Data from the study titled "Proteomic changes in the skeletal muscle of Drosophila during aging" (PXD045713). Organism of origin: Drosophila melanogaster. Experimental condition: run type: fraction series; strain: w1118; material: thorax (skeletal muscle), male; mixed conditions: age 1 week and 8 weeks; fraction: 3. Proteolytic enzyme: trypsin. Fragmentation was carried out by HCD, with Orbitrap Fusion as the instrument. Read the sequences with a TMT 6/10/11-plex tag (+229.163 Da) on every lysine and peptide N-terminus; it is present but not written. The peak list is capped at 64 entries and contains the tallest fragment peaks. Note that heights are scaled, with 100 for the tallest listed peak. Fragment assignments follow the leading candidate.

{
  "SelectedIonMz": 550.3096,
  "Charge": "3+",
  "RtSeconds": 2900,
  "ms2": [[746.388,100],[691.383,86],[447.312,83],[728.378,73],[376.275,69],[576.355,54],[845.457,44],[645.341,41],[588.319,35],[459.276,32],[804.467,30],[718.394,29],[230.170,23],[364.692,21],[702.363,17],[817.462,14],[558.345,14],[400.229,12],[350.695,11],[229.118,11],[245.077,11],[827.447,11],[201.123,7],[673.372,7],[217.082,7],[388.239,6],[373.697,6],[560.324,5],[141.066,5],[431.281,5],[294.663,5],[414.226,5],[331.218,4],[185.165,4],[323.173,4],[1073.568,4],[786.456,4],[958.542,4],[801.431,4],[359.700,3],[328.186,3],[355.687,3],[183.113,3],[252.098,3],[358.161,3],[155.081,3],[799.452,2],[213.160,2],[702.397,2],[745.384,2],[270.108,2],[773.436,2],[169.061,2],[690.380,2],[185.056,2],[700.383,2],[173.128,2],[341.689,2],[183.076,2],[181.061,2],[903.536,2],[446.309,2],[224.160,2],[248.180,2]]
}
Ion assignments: int TV-CO (173.128); int TV-H2O (183.113); int VL-CO (185.165); int TV (201.123); int VL (213.160); int DE-CO (217.082); y2 2+ (224.160); int LD (229.118); tag ion (230.170); int DE (245.077); int VLD (328.186); b1 (331.218); int LDE (358.161); y1 (376.275); b2 (388.239); a3 (431.281); y2 (447.312); b3 (459.276); y3-H2O (558.345); a4 (560.324); y3 (576.355); b4 (588.319); b5 (645.341); y4-H2O (673.372); y4 (691.383); a6 (718.394); b6-H2O (728.378); b6 (746.388); y5-H2O (786.456); y5 (804.467); a7 (817.462); b7-H2O (827.447); b7 (845.457); y6 (903.536); b8 (958.542); b9 (1073.568)
Candidate sequences:
  TGAEGTVLDEAK	99%
PTMs: only the fixed ones | Elemental formula: C65[13C]8H123N15[15N]2O25 | Theoretical neutral mass: 1647.9085 Da | Explained intensity: 87% | Cleavages seen: 11 of 11 | Observed mass: 1647.907 Da | Order taken from the database: none